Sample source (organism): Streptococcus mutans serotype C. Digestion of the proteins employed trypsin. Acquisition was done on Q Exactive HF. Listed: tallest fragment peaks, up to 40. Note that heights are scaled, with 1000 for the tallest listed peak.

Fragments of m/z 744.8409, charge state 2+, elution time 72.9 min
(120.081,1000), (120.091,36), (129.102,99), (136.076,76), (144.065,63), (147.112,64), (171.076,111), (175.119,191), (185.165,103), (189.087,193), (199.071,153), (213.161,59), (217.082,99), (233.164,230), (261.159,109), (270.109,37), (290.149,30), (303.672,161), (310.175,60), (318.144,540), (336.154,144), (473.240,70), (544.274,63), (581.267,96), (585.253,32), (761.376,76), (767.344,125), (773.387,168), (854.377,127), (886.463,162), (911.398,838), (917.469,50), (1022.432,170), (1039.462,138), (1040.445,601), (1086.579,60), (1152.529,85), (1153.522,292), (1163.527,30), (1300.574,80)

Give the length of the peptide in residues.
Length: 12 residues.

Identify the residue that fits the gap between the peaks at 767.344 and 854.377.
Observed 87.033, residue mass 87.032, matched to serine (S).

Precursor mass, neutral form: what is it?
With 1.00728 as the proton mass, (m/z − 1.00728) × 2 = 1487.667 Da.

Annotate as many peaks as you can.
y1 at 175.12, y4 at 581.27, y5 at 767.34, y6 at 854.38, y7 at 911.40, y8 at 1040.45, y9 at 1153.52, b2 at 189.09, b3 at 336.15, y8-H2O at 1022.43, b2-H2O at 171.08, b3-H2O at 318.14, int. FL-CO at 233.16, int. FL at 261.16, immonium F at 120.08, immonium Y at 136.08

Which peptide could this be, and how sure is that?
STFLQ(deam)GSWNYER - almost certain, 98%

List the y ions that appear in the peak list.
y1, y4, y5, y6, y7, y8 and y9.

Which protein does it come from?
PTS mannose/fructose/sorbose transporter family subunit IID (IGS65_009085, A0AAX1K2R3), residues 19 to 30.

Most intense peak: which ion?
You are looking at immonium F at m/z 120.081, which corresponds to the immonium ion of phenylalanine.

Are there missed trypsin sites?
Missed sites: 0.